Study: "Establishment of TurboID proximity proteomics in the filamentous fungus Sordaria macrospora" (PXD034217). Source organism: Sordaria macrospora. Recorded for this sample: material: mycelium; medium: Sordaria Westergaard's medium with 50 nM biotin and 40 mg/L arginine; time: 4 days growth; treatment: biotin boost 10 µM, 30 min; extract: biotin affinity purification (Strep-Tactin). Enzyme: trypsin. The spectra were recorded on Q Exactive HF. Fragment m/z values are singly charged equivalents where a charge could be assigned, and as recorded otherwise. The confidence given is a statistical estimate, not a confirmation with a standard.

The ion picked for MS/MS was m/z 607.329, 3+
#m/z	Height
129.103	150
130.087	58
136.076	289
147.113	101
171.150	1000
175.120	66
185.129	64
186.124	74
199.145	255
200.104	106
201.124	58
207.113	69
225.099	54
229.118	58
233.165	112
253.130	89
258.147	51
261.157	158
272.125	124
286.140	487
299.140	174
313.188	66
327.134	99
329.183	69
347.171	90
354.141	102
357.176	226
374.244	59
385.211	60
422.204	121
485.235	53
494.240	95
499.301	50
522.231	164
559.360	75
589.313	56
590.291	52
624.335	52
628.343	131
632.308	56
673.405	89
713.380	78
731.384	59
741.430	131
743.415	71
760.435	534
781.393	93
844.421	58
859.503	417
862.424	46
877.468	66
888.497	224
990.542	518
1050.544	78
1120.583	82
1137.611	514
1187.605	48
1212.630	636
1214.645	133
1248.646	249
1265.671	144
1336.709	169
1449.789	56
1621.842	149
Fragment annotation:
129.103 y1-H2O
130.087 y1-NH3
147.113 y1
171.150 a2
185.129 internal-LA
199.145 b2
200.104 internal-AQ
201.124 internal-DL-CO
229.118 internal-DL
261.157 y2
272.125 internal-VGD
286.140 internal-GDL
313.188 internal-LAQ
347.171 internal-AQF
357.176 internal-GDLA
374.244 y3
385.211 internal-VGDL
559.360 y4
624.335 y10-H2O++
673.405 y5
760.435 y6
859.503 y7
990.542 y8
1120.583 y9-NH3
1137.611 y9
1248.646 y10-NH3
1265.671 y10
1336.709 y11
1449.789 y12
1621.842 y14
Top hit: VVGDLAQFMVSNK(+57.02)LNK (high)
Modifications: carbamidomethylation on K13
Formula: C80H134N22O24S
Calculated mass: 1818.9662 Da
Intensity explained: 62%
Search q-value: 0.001
Organism: Sordaria macrospora